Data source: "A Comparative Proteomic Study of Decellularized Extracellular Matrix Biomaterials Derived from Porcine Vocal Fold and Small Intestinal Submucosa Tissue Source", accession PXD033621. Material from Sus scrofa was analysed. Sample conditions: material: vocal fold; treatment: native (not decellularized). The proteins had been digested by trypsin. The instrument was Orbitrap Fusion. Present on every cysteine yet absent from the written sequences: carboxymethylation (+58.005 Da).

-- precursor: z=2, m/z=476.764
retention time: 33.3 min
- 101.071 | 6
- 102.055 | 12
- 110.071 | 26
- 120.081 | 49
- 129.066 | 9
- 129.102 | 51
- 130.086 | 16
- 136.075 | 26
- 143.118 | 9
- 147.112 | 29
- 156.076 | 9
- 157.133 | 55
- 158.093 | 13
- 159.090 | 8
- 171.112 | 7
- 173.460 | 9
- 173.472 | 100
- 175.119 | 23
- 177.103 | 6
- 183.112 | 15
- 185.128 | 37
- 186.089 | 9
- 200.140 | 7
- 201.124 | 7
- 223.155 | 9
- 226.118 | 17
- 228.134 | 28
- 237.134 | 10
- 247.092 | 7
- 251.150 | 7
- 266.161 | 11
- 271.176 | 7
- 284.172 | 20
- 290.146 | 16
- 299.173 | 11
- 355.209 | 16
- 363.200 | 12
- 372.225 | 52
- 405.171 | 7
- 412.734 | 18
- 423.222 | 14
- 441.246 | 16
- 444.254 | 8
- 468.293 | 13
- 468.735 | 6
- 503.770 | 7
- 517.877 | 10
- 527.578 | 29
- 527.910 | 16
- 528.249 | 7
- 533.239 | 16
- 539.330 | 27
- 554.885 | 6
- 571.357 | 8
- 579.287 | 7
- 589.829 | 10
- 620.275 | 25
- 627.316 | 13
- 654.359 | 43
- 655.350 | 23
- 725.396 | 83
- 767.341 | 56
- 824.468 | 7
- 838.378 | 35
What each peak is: 175.12 (y1); 468.29 (y4); 539.33 (y5); 654.36 (y6); 725.40 (y7); 363.20 (y7^2); 171.11 (b2); 228.13 (b3); 299.17 (b4); 158.09 (y1-NH3); 143.12 (a2); 200.14 (a3); 271.18 (a4); 186.09 (int(GGA))
Proposed peptide: LGGADAVPPR (confident, 99%)
Modified residues: none
Molecular formula: C41H69N13O13
Monoisotopic mass: 951.5138 Da
Intensity explained: 23%
Bond coverage: 6 of 9
Protein match: Ribosomal protein S6 kinase (RPS6KA2, A0A287BA67)
Location: 343-352
Order not shown by the fragments: L1-G2, V7-P9
Probably co-isolated: IAFSCPQK [z=2] - 147.11 (y1); 185.13 (b2); 372.23 (y3); 533.24 (y4); 620.28 (y5); 767.34 (y6); 838.38 (y7)